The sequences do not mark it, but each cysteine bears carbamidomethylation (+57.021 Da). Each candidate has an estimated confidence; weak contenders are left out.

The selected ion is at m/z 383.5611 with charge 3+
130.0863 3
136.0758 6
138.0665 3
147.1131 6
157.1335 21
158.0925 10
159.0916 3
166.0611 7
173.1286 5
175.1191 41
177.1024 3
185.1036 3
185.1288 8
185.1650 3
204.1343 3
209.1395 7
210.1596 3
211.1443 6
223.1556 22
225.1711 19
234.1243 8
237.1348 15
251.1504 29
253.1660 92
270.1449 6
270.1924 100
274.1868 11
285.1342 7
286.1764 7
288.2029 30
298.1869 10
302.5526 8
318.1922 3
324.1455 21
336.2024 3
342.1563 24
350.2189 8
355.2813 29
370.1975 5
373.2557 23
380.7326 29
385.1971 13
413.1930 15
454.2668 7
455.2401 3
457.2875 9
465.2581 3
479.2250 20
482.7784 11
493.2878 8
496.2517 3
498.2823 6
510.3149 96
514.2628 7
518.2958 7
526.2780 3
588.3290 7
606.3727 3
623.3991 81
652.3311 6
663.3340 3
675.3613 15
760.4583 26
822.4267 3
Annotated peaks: 175.1191: y1 +R, 274.1868: y2 +V, 373.2557: y3 +V, 510.3149: y4 +H, 623.3991: y5 +L, 760.4583: y6 +H, 380.7326: y6^2+, 454.2668: y7^2+ +F, 482.7784: y8^2+ +G, 518.2958: y9^2+ +A, 185.1288: b2 +LA, 526.2780: b5 +GFH, 158.0925: y1-NH3, 493.2878: y4-NH3, 606.3727: y5-NH3, 157.1335: a2, 498.2823: a5, 336.2024: internal HVV, 342.1563: internal GFH, 350.2189: internal LHV, 413.1930: internal AGFH, 455.2401: internal GFHL
Shortlist:
- LAGFHLHVVR [99%]
Calculated mass: 1147.6614 Da
Precursor mass error: +0.0 ppm
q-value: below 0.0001

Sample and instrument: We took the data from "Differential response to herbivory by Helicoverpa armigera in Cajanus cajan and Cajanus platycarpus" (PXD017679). Source species: Cajanus cajan. Conditions of this sample: material: leaf. The digest was prepared with trypsin. Spectra were acquired on Q Exactive HF.